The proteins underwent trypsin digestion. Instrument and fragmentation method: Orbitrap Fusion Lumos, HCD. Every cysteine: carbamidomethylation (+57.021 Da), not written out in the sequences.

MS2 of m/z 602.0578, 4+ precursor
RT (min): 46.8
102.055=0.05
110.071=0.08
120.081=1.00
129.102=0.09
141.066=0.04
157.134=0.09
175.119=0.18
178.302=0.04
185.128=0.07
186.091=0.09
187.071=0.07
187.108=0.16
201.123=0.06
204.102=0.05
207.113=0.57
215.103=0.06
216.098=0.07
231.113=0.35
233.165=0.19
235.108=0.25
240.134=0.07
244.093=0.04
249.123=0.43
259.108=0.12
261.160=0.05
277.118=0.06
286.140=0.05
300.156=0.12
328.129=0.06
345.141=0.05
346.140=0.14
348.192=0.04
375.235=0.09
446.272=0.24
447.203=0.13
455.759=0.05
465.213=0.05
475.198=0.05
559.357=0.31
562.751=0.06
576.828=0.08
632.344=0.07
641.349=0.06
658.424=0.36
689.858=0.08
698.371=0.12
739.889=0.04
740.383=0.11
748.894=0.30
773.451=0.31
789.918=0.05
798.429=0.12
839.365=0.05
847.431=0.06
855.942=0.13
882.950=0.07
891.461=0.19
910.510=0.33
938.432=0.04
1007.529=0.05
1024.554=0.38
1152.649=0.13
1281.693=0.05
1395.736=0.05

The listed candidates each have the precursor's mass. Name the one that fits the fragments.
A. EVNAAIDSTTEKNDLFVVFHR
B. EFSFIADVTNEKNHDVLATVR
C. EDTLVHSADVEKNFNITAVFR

Best fit: B

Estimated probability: 0.99
Peaks accounted for: 102.055 = a1, 110.071 = immonium H, 120.081 = immonium F, 157.134 = internal IA-CO, 175.119 = y1, 185.128 = internal IA, 187.071 = internal AD, 187.108 = internal DV-CO, 201.123 = internal VT, 207.113 = internal FS-CO, 215.103 = internal DV, 216.098 = internal TN, 233.165 = internal FI-CO, 235.108 = internal FS, 244.093 = internal NE, 249.123 = a2, 259.108 = b2-H2O, 261.160 = internal FI, 277.118 = b2, 286.140 = internal ADV, 300.156 = internal IAD, 345.141 = internal TNE, 346.140 = b3-H2O, 348.192 = internal SFI, 375.235 = y3, 446.272 = y4, 455.759 = y8^2+, 559.357 = y5, 576.828 = y10^2+, 632.344 = y17^3+, 641.349 = y11^2+, 658.424 = y6, 689.858 = y12-NH3^2+, 698.371 = y12^2+, 739.889 = y13-H2O^2+, 740.383 = y13-NH3^2+, 748.894 = y13^2+, 773.451 = y7, 789.918 = y14-NH3^2+, 798.429 = y14^2+, 847.431 = y15-NH3^2+, 855.942 = y15^2+, 882.950 = y16-NH3^2+, 891.461 = y16^2+, 910.510 = y8, 1007.529 = y9-NH3, 1024.554 = y9, 1152.649 = y10, 1281.693 = y11, 1395.736 = y12